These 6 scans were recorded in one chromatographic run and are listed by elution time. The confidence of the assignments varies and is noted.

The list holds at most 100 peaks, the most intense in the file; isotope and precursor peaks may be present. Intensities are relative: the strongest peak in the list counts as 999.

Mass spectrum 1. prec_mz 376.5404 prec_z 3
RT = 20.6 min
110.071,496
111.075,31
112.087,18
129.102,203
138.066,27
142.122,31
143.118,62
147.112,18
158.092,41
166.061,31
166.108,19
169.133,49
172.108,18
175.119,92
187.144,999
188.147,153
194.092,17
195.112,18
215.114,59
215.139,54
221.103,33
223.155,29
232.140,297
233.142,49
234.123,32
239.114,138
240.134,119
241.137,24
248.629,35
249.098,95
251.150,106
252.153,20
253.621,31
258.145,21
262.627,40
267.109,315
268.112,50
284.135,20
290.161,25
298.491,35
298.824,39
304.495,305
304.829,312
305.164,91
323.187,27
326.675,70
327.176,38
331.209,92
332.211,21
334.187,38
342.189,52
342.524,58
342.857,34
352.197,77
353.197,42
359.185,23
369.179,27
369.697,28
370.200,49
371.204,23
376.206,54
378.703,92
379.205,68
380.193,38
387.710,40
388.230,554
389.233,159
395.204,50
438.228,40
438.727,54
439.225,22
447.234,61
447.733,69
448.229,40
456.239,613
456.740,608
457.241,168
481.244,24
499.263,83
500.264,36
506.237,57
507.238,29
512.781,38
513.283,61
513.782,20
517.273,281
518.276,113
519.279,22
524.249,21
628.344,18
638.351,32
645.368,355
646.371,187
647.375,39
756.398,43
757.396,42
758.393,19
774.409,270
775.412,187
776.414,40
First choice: no peptide assigned

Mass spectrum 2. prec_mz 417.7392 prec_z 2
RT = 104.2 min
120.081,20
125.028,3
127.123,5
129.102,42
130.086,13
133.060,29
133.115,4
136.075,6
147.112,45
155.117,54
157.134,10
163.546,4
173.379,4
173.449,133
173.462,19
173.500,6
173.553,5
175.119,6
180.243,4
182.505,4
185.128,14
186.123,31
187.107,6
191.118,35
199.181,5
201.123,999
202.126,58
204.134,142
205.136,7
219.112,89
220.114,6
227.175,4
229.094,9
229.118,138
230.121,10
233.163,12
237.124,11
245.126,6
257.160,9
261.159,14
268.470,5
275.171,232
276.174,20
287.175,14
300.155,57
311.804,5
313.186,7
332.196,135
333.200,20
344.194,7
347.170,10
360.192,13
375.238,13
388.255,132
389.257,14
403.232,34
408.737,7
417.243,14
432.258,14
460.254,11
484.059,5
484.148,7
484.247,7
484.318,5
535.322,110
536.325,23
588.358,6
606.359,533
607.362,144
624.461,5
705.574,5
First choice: LDAFQIK (confidence 60%)
Peak assignments: 201.12 a2; 606.36 y5; 607.36 y5 13C; 229.12 b2; 388.26 y3; 535.32 y4; 219.11 int AF; 202.13 a2 13C; 300.16 b3; 147.11 y1; 129.10 y1-18; 191.12 int AF-28; 536.33 y4 13C; 120.08 imm. F; 389.26 y3 13C; 130.09 y1-17; 460.25 int AFQI; 347.17 int AFQ; 230.12 b2 13C; 408.74 precursor-18^2; 220.11 int AF 13C

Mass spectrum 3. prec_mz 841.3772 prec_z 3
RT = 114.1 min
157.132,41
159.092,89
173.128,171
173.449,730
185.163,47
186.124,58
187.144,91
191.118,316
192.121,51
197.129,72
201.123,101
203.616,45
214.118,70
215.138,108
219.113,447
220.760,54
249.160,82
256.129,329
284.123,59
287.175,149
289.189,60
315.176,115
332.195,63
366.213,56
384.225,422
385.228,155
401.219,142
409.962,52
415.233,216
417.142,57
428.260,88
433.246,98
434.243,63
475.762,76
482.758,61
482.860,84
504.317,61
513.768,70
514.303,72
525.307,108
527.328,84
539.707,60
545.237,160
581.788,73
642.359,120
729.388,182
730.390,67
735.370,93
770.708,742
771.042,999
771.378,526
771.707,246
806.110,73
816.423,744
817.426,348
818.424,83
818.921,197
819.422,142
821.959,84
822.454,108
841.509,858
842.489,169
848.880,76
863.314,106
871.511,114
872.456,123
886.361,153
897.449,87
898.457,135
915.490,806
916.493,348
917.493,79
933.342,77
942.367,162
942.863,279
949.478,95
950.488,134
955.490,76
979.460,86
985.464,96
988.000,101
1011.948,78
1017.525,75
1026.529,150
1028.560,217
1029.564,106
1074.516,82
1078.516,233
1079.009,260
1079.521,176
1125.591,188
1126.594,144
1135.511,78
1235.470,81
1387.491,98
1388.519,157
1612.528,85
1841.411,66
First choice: no confident match

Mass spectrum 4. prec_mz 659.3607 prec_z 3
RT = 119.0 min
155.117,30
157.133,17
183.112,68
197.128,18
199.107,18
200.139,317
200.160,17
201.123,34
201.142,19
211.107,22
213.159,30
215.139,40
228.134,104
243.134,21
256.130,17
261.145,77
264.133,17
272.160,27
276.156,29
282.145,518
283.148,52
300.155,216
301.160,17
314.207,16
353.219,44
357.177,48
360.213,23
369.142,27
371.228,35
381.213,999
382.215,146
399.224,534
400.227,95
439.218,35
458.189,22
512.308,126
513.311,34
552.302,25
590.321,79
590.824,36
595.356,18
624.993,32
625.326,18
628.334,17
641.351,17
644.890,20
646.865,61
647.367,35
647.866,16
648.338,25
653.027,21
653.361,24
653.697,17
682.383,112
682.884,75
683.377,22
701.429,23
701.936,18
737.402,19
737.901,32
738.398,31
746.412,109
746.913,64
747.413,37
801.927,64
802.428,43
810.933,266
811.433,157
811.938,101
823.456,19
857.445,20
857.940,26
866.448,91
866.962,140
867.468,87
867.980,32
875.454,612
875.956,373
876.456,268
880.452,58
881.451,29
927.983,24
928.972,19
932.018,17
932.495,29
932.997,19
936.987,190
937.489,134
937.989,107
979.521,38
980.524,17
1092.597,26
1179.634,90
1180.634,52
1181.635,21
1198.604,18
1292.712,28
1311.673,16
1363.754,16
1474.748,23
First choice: no peptide assigned
Several fragments fit a peptide of similar m/z: NLEEQAISLVGRDIYEK, 3+, precursor 659.68. Ions: 228.13 b2; 276.16 y2; 357.18 b3; 439.22 y3; 552.30 y4; 880.45 y7; 979.52 y8; 1092.60 y9; 1179.63 y10; 1292.71 y11; 1363.75 y12

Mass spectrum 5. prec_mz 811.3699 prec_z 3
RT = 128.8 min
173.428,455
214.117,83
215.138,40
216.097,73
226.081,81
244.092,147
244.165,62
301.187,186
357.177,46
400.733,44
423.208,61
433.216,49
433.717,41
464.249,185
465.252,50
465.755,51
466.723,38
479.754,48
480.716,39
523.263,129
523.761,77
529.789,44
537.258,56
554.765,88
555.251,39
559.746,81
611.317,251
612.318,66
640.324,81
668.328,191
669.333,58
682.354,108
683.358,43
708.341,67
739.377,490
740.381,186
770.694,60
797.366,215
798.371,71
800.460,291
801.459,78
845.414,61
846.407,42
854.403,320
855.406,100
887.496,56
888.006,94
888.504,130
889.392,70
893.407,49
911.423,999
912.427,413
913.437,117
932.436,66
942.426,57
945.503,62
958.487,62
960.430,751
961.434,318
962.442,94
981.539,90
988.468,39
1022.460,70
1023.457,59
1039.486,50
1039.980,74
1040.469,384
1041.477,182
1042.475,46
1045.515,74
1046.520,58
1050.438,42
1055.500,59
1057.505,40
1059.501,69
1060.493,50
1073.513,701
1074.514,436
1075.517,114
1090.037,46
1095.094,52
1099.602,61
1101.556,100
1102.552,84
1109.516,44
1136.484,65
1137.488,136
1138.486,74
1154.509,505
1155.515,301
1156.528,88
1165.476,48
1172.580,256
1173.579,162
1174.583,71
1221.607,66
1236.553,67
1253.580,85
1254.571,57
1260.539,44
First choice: unidentified

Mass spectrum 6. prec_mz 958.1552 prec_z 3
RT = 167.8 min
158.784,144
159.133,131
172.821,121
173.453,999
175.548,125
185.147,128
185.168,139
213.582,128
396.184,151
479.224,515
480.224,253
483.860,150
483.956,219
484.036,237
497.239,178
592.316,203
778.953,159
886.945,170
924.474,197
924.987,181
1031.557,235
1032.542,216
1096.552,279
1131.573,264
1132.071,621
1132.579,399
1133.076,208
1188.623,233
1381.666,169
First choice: no reliable match

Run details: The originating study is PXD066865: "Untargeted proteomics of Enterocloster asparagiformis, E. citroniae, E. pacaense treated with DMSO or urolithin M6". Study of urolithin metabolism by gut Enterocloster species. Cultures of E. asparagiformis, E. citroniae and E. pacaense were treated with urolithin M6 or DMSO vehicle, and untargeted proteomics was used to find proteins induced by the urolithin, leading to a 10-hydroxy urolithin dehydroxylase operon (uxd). Sample conditions: material: cell lysate; treatment: vehicle (DMSO); time: 4 h. enzyme=trypsin. Instrument for these spectra: Orbitrap Fusion.